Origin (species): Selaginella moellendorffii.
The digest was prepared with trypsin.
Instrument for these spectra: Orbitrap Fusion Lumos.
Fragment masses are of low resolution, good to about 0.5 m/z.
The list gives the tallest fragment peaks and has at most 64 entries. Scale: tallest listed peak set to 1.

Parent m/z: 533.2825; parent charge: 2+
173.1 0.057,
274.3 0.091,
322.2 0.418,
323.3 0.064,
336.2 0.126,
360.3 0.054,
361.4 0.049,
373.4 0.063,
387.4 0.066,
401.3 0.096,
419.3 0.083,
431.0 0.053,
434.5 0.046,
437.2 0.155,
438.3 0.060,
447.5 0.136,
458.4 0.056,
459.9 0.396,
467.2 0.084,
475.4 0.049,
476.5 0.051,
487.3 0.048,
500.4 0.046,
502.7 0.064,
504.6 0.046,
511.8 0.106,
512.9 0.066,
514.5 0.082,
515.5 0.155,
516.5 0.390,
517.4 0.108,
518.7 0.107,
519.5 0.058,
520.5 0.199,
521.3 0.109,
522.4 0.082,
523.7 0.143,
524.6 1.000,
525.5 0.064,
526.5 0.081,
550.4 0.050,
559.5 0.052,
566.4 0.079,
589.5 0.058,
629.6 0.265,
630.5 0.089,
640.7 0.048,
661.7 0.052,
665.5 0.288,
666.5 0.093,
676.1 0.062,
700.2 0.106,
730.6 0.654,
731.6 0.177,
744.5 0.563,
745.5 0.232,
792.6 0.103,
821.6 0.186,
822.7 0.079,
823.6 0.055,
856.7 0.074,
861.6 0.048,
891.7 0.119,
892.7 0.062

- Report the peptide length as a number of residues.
  Length: 9 residues.

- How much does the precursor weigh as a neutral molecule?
  First m/z − 1.00728, then × 2: 1064.550 Da.

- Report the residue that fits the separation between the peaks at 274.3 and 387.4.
  The match is leucine or isoleucine (L/I): gap 113.1, residue mass 113.1.

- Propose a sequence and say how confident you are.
    DGYTIELVR [very strong]

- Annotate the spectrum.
  524.6: precursor-H2O^2
730.6: y6
516.5: y4
629.6: y5
731.6: y6 iso1
437.2: b4
447.5: y7^2
336.2: b3
891.7: b8
517.4: y4 iso1
792.6: b7
274.3: y2
630.5: y5 iso1
419.3: b4-H2O
387.4: y3
892.7: b8 iso1
438.3: b4 iso1
173.1: b2
550.4: b5

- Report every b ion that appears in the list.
  b2, b3, b4, b5, b7 and b8.

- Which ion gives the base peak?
  The annotation at m/z 524.6 is precursor-H2O^2, which stands for the whole peptide after loss of water.

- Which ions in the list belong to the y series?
  y2, y3, y4, y5, y6 and y7.